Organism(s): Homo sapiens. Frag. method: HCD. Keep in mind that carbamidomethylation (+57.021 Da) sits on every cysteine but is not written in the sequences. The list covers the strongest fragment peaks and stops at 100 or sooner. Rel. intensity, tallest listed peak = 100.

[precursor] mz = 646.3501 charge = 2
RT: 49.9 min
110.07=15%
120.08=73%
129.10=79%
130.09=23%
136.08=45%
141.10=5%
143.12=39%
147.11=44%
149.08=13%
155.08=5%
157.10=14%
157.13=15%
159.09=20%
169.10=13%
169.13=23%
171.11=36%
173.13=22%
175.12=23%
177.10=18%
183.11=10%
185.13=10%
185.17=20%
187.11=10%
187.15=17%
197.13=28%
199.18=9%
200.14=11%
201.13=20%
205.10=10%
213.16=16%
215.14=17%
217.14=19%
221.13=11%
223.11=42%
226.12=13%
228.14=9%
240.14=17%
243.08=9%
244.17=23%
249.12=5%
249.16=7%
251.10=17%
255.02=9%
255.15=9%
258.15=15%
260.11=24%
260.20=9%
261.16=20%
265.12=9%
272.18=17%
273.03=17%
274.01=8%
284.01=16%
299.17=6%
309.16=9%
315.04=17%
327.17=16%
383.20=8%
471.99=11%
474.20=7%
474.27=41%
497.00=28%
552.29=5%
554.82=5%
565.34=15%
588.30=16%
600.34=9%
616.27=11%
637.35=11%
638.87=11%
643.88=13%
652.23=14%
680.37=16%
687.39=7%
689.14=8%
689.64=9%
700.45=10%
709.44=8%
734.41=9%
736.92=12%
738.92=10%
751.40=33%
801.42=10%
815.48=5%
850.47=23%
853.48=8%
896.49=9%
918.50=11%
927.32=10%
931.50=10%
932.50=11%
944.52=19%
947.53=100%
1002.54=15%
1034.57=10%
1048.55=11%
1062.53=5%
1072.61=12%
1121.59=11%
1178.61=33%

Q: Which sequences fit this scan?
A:
- IGSSPVADFSAIK: 99%

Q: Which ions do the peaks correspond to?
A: 147.11 (y1), 260.20 (y2), 565.34 (y5), 680.37 (y6), 751.40 (y7), 850.47 (y8), 947.53 (y9), 474.27 (y9^2), 1034.57 (y10), 1121.59 (y11), 1178.61 (y12), 171.11 (b2), 258.15 (b3), 129.10 (y1-H2O), 130.09 (y1-NH3), 552.29 (y11-H2O^2), 240.14 (b3-H2O), 327.17 (b4-H2O), 143.12 (a2), 637.35 (precursor-H2O^2), 383.20 (internal-PVAD), 120.08 (F immonium)

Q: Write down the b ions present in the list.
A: b2 and b3.

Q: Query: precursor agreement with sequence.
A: Computed m/z 646.3483, giving +2.8 ppm error.

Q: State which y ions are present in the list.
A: y1, y2, y5, y6, y7, y8, y9, y10, y11 and y12.

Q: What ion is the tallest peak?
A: m/z 947.53 = y9; the last 9 residues (PVADFSAIK), charge 1+.